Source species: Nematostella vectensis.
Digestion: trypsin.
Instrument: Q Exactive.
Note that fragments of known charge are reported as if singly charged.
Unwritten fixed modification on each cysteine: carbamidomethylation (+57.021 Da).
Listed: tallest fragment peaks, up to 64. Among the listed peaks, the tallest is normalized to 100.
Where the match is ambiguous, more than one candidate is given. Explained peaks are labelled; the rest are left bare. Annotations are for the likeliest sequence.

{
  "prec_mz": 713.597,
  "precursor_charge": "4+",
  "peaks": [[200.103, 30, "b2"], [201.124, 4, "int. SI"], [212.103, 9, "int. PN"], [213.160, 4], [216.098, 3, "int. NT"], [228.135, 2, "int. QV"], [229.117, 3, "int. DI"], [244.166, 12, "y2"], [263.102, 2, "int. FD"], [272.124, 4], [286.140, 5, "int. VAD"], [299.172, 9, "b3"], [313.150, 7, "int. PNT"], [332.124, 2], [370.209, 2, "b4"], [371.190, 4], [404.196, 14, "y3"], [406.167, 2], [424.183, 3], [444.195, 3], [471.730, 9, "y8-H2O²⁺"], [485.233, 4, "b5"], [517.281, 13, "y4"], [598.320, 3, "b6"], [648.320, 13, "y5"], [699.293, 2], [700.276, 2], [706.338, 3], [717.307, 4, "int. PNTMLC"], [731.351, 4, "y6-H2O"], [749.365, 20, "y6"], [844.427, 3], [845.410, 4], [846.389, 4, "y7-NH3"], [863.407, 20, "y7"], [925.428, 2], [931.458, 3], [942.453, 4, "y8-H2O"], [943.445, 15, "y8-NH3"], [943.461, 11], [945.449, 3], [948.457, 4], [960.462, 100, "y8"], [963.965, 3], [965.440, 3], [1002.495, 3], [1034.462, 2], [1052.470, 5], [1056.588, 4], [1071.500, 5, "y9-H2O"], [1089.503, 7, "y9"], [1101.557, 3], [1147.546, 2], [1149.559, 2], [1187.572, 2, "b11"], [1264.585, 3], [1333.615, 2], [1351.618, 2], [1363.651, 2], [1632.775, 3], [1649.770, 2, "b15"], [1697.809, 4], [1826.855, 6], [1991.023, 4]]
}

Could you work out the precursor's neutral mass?
2850.359 Da, the result of (m/z minus 1.00728) times 4.

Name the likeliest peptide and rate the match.
AQVADINTMDKLFDSIEPNTMLCPK
Confidence: confident

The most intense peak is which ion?
That's y8 at m/z 960.462, in other words the last 8 residues (PNTMLCPK), charge 1+.

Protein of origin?
Acid phosphatase (NEMVEDRAFT_v1g239170, A7RLP2), residues 184 to 208.

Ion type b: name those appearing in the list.
b2, b3, b4, b5, b6, b11 and b15.